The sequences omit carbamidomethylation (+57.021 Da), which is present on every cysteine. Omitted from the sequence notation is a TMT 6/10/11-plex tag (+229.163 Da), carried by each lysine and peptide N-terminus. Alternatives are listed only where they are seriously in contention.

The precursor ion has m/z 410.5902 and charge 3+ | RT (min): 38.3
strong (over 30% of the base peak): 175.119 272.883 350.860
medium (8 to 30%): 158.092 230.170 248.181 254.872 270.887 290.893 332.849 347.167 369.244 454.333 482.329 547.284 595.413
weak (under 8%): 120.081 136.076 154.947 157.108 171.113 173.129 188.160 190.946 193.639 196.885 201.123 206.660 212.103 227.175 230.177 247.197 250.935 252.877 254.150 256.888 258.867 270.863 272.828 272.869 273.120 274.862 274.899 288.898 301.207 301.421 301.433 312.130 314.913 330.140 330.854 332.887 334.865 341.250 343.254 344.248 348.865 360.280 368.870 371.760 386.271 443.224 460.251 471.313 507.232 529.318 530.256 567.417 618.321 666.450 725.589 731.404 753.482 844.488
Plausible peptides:
1. RILASLGDR | almost certain
Calculated mass: 1228.7455 Da; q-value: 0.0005; Source protein: Ankyrin repeat and sterile alpha motif domain-containing protein 1B (Anks1b, Q8BIZ1); Species: Mus musculus; Measured neutral mass: 1228.749 Da
Peak labels: 175.119 y1, 347.167 y3, 460.251 y4, 547.284 y5, 618.321 y6, 731.404 y7, 844.488 y8, 386.271 b1, 193.639 b1(2+), 157.108 y1-18, 158.092 y1-17, 273.120 y2-17, 330.140 y3-17, 443.224 y4-17, 530.256 y5-17, 482.329 b2-17, 595.413 b3-17, 666.450 b4-17, 753.482 b5-17, 230.170 cleaved tag

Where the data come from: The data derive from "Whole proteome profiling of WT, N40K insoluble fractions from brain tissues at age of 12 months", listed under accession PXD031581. The sample originates from Mus musculus. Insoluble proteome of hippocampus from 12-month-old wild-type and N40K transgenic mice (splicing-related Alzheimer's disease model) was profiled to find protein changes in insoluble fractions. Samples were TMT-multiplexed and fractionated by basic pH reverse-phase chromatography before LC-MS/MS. Proteins were digested with trypsin. Spectra from Q Exactive HF, fragmentation method HCD.